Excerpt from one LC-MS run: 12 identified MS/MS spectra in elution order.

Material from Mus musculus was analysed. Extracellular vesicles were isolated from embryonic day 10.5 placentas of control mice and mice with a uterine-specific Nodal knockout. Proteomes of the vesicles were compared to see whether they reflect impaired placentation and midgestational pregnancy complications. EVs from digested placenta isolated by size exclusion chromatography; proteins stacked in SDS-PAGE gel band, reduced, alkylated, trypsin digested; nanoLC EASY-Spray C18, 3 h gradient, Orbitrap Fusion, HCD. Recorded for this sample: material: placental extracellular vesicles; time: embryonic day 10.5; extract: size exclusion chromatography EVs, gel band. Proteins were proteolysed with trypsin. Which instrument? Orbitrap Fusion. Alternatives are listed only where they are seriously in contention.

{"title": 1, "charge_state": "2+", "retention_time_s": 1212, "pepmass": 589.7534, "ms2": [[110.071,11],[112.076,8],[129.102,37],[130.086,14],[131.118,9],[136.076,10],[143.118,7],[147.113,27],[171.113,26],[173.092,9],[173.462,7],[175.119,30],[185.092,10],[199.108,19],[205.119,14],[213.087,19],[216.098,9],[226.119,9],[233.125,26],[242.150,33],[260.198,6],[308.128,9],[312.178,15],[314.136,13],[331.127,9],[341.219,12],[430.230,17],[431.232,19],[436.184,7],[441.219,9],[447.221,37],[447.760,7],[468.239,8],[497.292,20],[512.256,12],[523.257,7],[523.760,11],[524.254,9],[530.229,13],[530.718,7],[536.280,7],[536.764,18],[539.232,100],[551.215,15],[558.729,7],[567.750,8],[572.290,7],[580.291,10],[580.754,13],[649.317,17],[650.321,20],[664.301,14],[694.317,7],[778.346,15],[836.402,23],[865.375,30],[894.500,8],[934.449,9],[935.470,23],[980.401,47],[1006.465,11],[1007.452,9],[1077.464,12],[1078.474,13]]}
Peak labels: y1-H2O+ 129.10, y1-NH3+ 130.09, y1+ 147.11, a2+ 171.11, b2+ 199.11, y2+ 308.13, b3+ 314.14, y3+ 436.18, y9-H2O++ 530.23, y9-NH3++ 530.72, y9++ 539.23, y4+ 551.22, p-H2O++ 580.75, y5+ 664.30, y6+ 778.35, y7+ 865.38, y8+ 980.40, y9+ 1077.46, y9+ iso1 1078.47
Interpretation: TPDSNLDQC[+58.0055]K, probability 0.90
Protein's organism: Mus musculus

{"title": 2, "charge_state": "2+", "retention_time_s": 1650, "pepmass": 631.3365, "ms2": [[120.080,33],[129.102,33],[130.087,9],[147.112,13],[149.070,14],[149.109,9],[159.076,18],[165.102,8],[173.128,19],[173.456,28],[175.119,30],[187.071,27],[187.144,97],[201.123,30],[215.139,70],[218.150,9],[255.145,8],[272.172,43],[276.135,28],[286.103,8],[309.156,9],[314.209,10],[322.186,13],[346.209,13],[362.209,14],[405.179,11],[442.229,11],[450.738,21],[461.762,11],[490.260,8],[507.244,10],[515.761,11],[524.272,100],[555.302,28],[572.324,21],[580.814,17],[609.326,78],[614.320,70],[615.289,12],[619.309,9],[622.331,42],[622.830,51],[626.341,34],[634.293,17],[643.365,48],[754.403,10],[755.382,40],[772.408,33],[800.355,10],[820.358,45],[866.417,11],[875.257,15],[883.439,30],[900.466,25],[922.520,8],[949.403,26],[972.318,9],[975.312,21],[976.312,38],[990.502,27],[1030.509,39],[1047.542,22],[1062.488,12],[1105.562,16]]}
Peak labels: immonium F 120.08, y1+ 175.12, a2+ 187.14, b2+ 215.14, y2-NH3+ 255.15, y2+ 272.17, int(FQ) 276.14, y6++ 322.19, b3+ 362.21, int(FQE) 405.18, y8-NH3++ 442.23, y8++ 450.74, y9-NH3++ 515.76, y9++ 524.27, y5-NH3+ 555.30, y5+ 572.32, y10++ 580.81, b5+ 619.31, p-H2O++ 622.33, p-NH3++ 622.83, y6-NH3+ 626.34, y6+ 643.37, y7-H2O+ 754.40, y7-NH3+ 755.38, y7+ 772.41, y8-NH3+ 883.44, y8+ 900.47, b9+ 990.50, y9-NH3+ 1030.51, y9+ 1047.54
Interpretation: TLFQEAGSRPR, probability 0.99
Modified residues: none
Precursor error: +0.8 ppm
Protein's organism: Mus musculus
Residues whose order the peaks leave open: G7-R9

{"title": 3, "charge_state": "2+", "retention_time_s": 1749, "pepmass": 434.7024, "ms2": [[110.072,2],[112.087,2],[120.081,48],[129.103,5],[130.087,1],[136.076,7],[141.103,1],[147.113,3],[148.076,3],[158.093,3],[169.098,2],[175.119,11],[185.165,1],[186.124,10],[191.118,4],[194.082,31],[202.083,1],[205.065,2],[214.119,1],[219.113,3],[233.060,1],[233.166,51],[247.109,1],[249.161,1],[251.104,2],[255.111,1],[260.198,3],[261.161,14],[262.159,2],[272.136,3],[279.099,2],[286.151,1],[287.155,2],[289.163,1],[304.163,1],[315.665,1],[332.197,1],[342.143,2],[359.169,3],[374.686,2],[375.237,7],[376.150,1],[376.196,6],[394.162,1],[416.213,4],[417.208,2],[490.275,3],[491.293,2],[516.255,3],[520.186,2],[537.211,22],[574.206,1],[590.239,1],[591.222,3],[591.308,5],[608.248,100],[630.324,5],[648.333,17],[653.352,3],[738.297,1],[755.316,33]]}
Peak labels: immonium R-NH3 112.09, immonium F 120.08, y1-NH3+ 158.09, y1+ 175.12, int(FA-CO) 191.12, int(SN) 202.08, int(AC[+58.0055]-CO) 205.07, int(FA) 219.11, int(AC[+58.0055]) 233.06, a2+ 233.17, b2+ 261.16, y2-NH3+ 272.14, y2+ 289.16, b3+ 332.20, y3-NH3+ 359.17, y3+ 376.20, y4-NH3+ 520.19, y4+ 537.21, y5-H2O+ 590.24, y5-NH3+ 591.22, y5+ 608.25, y6-NH3+ 738.30, y6+ 755.32
Interpretation: LFAC[+58.0055]SNR, probability 0.90
Protein's organism: Mus musculus

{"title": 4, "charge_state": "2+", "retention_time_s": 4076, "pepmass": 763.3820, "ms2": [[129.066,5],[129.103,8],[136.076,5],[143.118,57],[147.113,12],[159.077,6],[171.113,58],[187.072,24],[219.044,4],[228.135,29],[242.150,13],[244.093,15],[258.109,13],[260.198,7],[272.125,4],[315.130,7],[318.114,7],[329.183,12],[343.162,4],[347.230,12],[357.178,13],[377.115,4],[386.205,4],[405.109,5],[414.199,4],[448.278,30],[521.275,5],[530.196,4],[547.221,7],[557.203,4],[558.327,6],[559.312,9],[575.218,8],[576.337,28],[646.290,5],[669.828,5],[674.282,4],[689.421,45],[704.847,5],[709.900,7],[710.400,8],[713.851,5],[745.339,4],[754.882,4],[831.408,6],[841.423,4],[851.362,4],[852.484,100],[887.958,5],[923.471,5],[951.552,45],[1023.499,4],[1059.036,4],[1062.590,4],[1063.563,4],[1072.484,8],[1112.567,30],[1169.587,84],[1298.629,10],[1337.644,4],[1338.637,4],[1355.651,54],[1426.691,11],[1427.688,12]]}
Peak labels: int(AG) 129.07, y1-H2O+ 129.10, immonium Y 136.08, a2+ 143.12, y1+ 147.11, int(GE-CO) 159.08, b2+ 171.11, int(GE) 187.07, int(GC[+58.0055]) 219.04, b3+ 228.14, int(LQ) 242.15, int(GEG) 244.09, int(AGE) 258.11, y2+ 260.20, int(AGEG) 315.13, int(GC[+58.0055]V) 318.11, a4+ 329.18, y3+ 347.23, b4+ 357.18, a5+ 386.21, int(GEGC[+58.0055]) 405.11, b5+ 414.20, y4+ 448.28, a6+ 547.22, b6-H2O+ 557.20, y5-H2O+ 558.33, y5-NH3+ 559.31, b6+ 575.22, y5+ 576.34, a7+ 646.29, b7+ 674.28, y6+ 689.42, y13-H2O++ 704.85, y13++ 713.85, y7+ 852.48, y8+ 951.55, y9+ 1112.57, y10+ 1169.59, y11+ 1298.63, y12-H2O+ 1337.64, y12-NH3+ 1338.64, y12+ 1355.65, y13+ 1426.69, y13+ iso1 1427.69
Interpretation: VAGEGC[+58.0055]VYLQTSLK, probability 0.90
Protein's organism: Mus musculus

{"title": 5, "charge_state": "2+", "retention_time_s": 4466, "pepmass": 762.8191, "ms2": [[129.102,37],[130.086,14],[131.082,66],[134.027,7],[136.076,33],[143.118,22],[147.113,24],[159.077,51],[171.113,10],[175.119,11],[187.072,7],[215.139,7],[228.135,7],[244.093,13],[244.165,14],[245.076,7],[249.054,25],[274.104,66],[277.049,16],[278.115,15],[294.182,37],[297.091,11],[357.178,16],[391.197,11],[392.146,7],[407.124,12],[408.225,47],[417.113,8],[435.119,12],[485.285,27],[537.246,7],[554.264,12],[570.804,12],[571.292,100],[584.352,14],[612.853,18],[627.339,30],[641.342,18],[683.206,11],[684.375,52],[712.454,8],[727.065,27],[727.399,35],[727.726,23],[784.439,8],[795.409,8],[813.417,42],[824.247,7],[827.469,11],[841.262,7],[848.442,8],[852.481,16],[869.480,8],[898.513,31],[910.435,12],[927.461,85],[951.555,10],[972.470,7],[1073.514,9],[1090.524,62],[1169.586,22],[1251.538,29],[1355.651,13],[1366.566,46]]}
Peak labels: y1-H2O+ 129.10, y1-NH3+ 130.09, a2+ 131.08, immonium Y 136.08, y1+ 147.11, b2+ 159.08, int(AD) 187.07, int(NE) 244.09, int(DC[+58.0055]-CO) 249.05, b3+ 274.10, int(DC[+58.0055]) 277.05, int(YN) 278.12, y2+ 294.18, int(NEI) 357.18, y3-NH3+ 391.20, a4+ 407.12, y3+ 408.23, b4-H2O+ 417.11, b4+ 435.12, y4-NH3+ 554.26, y4+ 571.29, y5+ 684.38, y6-H2O+ 795.41, y6+ 813.42, b7-NH3+ 824.25, b7+ 841.26, y7-NH3+ 910.44, y7+ 927.46, y8+ 1090.52, y9+ 1251.54, y10+ 1366.57
Interpretation: SADC[+58.0055]YNEIYNFK, probability 0.90
Protein's organism: Mus musculus

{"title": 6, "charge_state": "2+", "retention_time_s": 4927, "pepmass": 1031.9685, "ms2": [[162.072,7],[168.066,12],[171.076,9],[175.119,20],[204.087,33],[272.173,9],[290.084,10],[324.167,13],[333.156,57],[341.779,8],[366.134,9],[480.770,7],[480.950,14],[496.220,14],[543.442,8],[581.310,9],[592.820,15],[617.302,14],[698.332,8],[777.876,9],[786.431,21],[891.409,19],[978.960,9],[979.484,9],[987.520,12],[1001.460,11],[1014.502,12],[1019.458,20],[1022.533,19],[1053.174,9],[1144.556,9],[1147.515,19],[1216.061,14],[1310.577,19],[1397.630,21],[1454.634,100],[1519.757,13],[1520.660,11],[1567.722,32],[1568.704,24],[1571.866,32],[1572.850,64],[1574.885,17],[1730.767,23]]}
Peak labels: y1+ 175.12, int(QC[+58.0055]) 290.08, b3+ 333.16, b4+ 496.22, y5+ 617.30, y7+ 891.41, y8-H2O+ 1001.46, y8+ 1019.46, y9+ 1147.52, y10+ 1310.58, y11+ 1397.63, y12+ 1454.63, y13+ 1567.72, y13+ iso1 1568.70, y14+ 1730.77
Interpretation: NAFYIGSYQQC[+58.0055]INEAQR, probability 0.90
Protein's organism: Mus musculus

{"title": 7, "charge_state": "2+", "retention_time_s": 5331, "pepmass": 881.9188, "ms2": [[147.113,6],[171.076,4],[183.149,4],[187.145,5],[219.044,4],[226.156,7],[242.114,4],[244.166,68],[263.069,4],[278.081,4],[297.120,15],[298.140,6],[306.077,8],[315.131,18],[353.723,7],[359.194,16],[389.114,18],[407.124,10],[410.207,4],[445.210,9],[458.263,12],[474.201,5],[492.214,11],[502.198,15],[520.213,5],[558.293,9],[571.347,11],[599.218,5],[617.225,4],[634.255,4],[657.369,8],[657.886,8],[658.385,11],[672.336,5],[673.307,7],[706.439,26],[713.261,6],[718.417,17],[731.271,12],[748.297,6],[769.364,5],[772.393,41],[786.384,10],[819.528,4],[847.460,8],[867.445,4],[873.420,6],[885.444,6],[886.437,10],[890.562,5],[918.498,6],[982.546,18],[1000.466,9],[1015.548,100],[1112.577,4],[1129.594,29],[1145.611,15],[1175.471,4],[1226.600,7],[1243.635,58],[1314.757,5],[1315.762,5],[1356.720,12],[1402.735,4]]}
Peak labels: y1+ 147.11, int(GC[+58.0055]) 219.04, y2-H2O+ 226.16, y2+ 244.17, int(C[+58.0055]T) 263.07, a3+ 278.08, int(PAE) 298.14, b3+ 306.08, y3+ 359.19, b4-H2O+ 389.11, b4+ 407.12, int(PAEF) 445.21, y4+ 458.26, a5+ 492.21, b5-H2O+ 502.20, b5+ 520.21, int(PAEFI) 558.29, y5+ 571.35, b6-NH3+ 617.23, b6+ 634.26, int(PAEFIV) 657.37, y6+ 718.42, b7-NH3+ 731.27, b7+ 748.30, y7+ 847.46, y8+ 918.50, y9+ 1015.55, y10-NH3+ 1112.58, y10+ 1129.59, b11-NH3+ 1175.47, y11-NH3+ 1226.60, y11+ 1243.64, y12+ 1356.72
Interpretation: SGC[+58.0055]TINNPAEFIVDPK, probability 0.90
Protein's organism: Mus musculus

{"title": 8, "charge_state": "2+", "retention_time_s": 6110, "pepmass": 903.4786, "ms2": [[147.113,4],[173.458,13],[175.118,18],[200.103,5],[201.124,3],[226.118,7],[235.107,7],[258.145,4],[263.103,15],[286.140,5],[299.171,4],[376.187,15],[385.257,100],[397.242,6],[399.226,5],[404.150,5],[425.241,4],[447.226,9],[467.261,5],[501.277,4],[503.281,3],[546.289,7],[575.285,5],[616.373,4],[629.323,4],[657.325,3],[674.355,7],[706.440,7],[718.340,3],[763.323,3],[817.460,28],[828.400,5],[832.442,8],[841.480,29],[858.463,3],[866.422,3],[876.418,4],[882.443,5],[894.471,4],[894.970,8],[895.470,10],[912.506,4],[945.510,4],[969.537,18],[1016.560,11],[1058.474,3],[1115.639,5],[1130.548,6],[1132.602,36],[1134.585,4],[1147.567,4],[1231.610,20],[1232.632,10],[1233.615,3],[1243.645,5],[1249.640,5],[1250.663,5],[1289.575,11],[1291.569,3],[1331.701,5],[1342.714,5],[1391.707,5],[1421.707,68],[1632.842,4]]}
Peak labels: y1+ 147.11, int(GAP) 226.12, a2+ 235.11, y2-H2O+ 258.15, b2+ 263.10, int(AQV) 299.17, b3+ 376.19, b4+ 447.23, int(PQLQ) 467.26, y4+ 503.28, b5+ 575.29, y5+ 616.37, b6-NH3+ 657.33, b6+ 674.36, y7+ 841.48, b8-H2O+ 876.42, p-H2O++ 894.47, p-NH3++ 894.97, p-NH3++ iso1 895.47, y9+ 969.54, y10+ 1132.60, y12-NH3+ 1342.71
Interpretation: DFLAQVYGAPQLQVEK, probability 0.99
Modified residues: none
Precursor error: +3.7 ppm
Protein's organism: Mus musculus
Residues whose order the peaks leave open: D1-F2, G8-A9, P10-Q11, Q13-E15
Probable co-eluting peptide: AYLESEVAISEELVQK, charge 2, m/z 904.47; its peaks: y7+ 832.44, y9+ 1016.56, y10+ 1115.64, y12+ 1331.70

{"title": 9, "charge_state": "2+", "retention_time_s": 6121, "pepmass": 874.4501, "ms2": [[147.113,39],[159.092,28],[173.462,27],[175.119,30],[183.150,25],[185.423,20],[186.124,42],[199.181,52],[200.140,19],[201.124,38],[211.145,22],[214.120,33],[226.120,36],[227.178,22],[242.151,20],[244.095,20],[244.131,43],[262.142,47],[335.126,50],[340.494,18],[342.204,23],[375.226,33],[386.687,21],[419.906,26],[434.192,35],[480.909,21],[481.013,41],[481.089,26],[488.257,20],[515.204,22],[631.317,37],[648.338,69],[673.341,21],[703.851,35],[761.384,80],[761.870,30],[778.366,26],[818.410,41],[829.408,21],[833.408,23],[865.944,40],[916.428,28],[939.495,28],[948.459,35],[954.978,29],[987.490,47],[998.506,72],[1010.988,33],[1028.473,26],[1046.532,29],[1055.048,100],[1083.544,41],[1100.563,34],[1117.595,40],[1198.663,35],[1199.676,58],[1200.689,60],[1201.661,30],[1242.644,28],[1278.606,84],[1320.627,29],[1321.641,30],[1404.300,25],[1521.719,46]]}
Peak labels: y1+ 147.11, immonium W 159.09, a2+ 199.18, b2+ 227.18, y2-H2O+ 244.13, y2+ 262.14, b3+ 342.20, y3+ 375.23, b5+ 631.32, y5+ 648.34, y11++ 703.85, y12++ 761.38, p-NH3++ 865.94, b8+ 987.49, b9-NH3+ 1083.54, b9+ 1100.56, y9+ 1117.60, y10+ 1278.61, y12+ 1521.72
Interpretation: ILDKC[+58.0055]NEIISWLDK, probability 0.90
Protein's organism: Mus musculus

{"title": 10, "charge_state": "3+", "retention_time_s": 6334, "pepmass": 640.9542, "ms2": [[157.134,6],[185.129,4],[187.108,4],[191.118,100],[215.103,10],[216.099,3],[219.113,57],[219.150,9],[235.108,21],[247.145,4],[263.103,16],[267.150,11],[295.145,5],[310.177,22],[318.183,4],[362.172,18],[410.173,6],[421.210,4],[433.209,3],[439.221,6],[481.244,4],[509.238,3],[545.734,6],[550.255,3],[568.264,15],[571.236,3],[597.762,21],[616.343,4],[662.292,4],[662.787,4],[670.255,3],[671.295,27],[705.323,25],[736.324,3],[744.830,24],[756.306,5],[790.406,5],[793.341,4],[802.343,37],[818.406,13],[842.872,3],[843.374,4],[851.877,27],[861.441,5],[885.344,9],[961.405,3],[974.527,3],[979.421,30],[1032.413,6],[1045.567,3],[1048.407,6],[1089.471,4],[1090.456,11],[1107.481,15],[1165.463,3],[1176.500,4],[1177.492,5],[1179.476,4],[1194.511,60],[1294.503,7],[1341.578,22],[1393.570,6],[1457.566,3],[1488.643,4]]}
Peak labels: int(VD-CO) 187.11, a2+ 191.12, int(VD) 215.10, int(SQ) 216.10, b2+ 219.11, int(FV-CO) 219.15, int(FS) 235.11, int(FV) 247.15, int(DF) 263.10, int(FF-CO) 267.15, int(FF) 295.15, y2+ 310.18, b3+ 318.18, int(FVD) 362.17, int(DFF) 410.17, y3-H2O+ 421.21, b4+ 433.21, y3+ 439.22, int(FVDF) 509.24, y8-NH3++ 545.73, y4-H2O+ 550.26, y4+ 568.26, y9++ 597.76, y10-H2O++ 662.29, y10-NH3++ 662.79, y10++ 671.30, y5+ 705.32, y11++ 744.83, y12-H2O++ 793.34, y12++ 802.34, y6+ 818.41, y13-H2O++ 842.87, y13-H2O++ iso1 843.37, y13++ 851.88, y7-H2O+ 961.41, y7+ 979.42, y8-H2O+ 1089.47, y8-NH3+ 1090.46, y8+ 1107.48, y9-H2O+ 1176.50, y9-NH3+ 1177.49, y9+ 1194.51, y10+ 1341.58, y11+ 1488.64
Interpretation: AFVDFFSQC[+58.0055]LHEEYK, probability 0.90
Protein's organism: Mus musculus

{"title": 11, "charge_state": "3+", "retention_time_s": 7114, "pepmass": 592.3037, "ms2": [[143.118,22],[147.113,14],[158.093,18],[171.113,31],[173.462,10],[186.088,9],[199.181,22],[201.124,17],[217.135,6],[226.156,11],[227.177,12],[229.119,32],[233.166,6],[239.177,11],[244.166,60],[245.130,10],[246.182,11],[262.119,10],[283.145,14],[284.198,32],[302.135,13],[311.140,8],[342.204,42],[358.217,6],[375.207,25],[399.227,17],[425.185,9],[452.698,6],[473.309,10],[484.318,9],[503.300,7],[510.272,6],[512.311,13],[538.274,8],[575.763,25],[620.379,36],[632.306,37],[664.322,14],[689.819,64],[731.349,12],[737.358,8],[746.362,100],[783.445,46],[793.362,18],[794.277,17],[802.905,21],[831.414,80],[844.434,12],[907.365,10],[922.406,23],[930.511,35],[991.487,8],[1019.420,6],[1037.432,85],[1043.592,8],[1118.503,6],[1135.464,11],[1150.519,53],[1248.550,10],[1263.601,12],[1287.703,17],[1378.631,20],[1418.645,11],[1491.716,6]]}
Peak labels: a2+ 143.12, y1+ 147.11, b2+ 171.11, int(IL-CO) 199.18, int(LD-CO) 201.12, y2-H2O+ 226.16, int(IL) 227.18, int(LD) 229.12, y2+ 244.17, b3+ 284.20, int(ILD) 342.20, y3+ 375.21, int(GILD) 399.23, y7-H2O++ 452.70, a5+ 484.32, y4+ 503.30, b5+ 512.31, y9++ 575.76, y10++ 632.31, y5+ 664.32, y11++ 689.82, y12-H2O++ 737.36, y12++ 746.36, y6+ 793.36, y13++ 802.91, y14++ 831.41, y7+ 922.41, y8-H2O+ 1019.42, y8+ 1037.43, y9+ 1150.52, y10+ 1263.60, y11+ 1378.63, y12+ 1491.72
Interpretation: LGILDLLDEEC[+58.0055]KMPK, probability 0.90
Protein's organism: Mus musculus

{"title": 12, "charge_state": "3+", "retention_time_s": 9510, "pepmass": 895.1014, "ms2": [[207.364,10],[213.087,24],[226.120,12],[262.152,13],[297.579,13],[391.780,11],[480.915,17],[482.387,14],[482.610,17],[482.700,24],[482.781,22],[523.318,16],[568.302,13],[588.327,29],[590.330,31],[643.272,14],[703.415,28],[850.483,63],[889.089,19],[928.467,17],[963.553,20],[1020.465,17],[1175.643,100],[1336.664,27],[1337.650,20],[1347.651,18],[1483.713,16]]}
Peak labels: int(PD) 213.09, b3+ 226.12, y2+ 262.15, y10++ 588.33, y5+ 590.33, y6+ 703.42, y7+ 850.48, y16++ 928.47, y10+ 1175.64, y11+ 1336.66, y11+ iso1 1337.65, b14+ 1347.65
Interpretation: GAPLLAC[+58.0055]GSPFGAFC[+58.0055]PDIFLNTLSR, probability 0.90
Protein's organism: Mus musculus